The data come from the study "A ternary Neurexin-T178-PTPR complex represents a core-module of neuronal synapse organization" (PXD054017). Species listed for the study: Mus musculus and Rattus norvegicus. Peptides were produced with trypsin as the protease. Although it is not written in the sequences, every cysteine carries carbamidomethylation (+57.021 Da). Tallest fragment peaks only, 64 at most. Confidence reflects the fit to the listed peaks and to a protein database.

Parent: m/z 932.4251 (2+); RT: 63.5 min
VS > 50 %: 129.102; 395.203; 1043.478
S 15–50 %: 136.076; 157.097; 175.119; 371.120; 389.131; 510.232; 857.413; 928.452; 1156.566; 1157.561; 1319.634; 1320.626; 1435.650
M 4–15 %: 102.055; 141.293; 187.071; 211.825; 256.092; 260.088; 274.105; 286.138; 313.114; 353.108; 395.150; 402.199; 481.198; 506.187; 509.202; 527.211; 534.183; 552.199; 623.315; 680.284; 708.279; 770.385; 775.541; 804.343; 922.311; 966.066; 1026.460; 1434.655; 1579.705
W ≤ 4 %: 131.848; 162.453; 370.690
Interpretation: GVEGSDYIN[Deamidated]ASFIDGYR (prob. 0.50); GVEGSDYIN[Deamidated]ASFLDGYR (prob. 0.50)
These differ only by I and L, which have the same mass.
Ions assigned (top candidate): y3 = 395.203, y9 = 1043.478, a2 = 129.102, y8 = 928.452, y10 isotope = 1157.561, y10 = 1156.566, y7 = 857.413, b2 = 157.097, y4 = 510.232, Y immonium = 136.076, int(EGSD) = 389.131, y1 = 175.119, y11 = 1319.634, y6 = 770.385, int(EGS-H2O) = 256.092, b3 = 286.138, y5 = 623.315, b6-H2O = 527.211, E immonium = 102.055, b7 = 708.279, y12 = 1434.655, a7 = 680.284, int(EG) = 187.071, int(GSD) = 260.088, y9-NH3 = 1026.460, int(EGS) = 274.105